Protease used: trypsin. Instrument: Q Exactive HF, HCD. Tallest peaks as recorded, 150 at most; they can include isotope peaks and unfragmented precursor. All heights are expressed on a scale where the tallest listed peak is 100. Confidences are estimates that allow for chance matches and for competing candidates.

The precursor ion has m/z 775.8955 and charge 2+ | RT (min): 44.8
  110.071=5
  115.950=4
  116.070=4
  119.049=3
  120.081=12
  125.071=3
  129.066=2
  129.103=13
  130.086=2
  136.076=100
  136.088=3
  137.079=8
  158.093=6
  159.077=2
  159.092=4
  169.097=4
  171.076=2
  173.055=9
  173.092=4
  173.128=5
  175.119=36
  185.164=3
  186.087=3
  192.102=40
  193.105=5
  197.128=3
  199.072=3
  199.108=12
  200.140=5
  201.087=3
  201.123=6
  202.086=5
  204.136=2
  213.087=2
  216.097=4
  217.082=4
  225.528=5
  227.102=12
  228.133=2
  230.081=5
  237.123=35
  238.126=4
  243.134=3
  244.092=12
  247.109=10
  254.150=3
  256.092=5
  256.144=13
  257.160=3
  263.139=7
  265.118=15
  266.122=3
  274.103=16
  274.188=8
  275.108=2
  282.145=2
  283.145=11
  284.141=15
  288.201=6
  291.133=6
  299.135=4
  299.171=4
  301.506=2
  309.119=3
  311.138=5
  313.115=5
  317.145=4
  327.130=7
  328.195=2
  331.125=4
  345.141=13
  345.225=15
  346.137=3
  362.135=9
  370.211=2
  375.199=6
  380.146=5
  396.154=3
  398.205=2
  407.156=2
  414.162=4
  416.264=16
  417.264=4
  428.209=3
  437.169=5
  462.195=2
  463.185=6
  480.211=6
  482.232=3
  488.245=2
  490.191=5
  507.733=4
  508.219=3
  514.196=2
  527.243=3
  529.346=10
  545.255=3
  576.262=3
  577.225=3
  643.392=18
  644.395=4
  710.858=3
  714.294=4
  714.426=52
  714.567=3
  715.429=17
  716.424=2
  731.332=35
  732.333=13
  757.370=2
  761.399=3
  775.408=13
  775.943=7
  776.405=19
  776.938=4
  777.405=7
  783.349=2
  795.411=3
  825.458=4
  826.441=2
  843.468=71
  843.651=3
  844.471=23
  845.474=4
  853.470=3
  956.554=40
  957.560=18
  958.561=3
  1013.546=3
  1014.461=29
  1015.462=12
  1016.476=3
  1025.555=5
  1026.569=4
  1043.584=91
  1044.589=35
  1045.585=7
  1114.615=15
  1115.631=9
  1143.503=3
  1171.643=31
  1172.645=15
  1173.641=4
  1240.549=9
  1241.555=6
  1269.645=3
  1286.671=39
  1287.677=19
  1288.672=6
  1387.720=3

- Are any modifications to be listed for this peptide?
  No modifications to list.

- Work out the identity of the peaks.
  175.119 y1 +R
274.188 y2 +V
345.225 y3 +A
416.264 y4 +A
529.346 y5 +L
643.392 y6 +N
714.426 y7 +A
843.468 y8 +E
956.554 y9 +L
1043.584 y10 +S
1114.615 y11 +A
1171.643 y12 +G
1286.671 y13 +D
1387.720 y14 +T
265.118 b2 +YT
380.146 b3 +D
437.169 b4 +G
158.093 y1-NH3
257.160 y2-NH3
328.195 y3-NH3
825.458 y8-H2O
826.441 y8-NH3
1269.645 y13-NH3
247.109 b2-H2O
362.135 b3-H2O
490.191 b5-H2O
577.225 b6-H2O
237.123 a2
129.066 int(GA)
159.077 int(AS)
173.055 int(DG)
173.092 int(EA-CO)
173.128 int(SL-CO)
186.087 int(AN)
199.072 int(TD-H2O)
200.140 int(NL-CO)
201.087 int(EA)
201.123 int(SL)
216.097 int(GAS)
217.082 int(TD)
228.133 int(NL)
243.134 int(LE)
244.092 int(DGA)
256.092 int(TDG-H2O)
274.103 int(TDG)
299.171 int(ANL)
331.125 int(DGAS)
345.141 int(TDGA)
370.211 int(ANLA)
136.076 immonium Y
137.079 immonium Y M+1
238.126 a2 M+1
266.122 b2 M+1
275.108 int(TDG) M+1
417.264 y4 M+1
644.395 y6 M+1
715.429 y7 M+1
844.471 y8 M+1
845.474 y8 M+2
957.560 y9 M+1
958.561 y9 M+2
1044.589 y10 M+1
1045.585 y10 M+2
1172.645 y12 M+1
1173.641 y12 M+2
1287.677 y13 M+1
1288.672 y13 M+2

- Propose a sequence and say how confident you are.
  YTDGASLEANLAAVR (99%)

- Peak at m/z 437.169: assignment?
  m/z 437.169, ion b4, the first 4 residues (YTDG), charge 1+.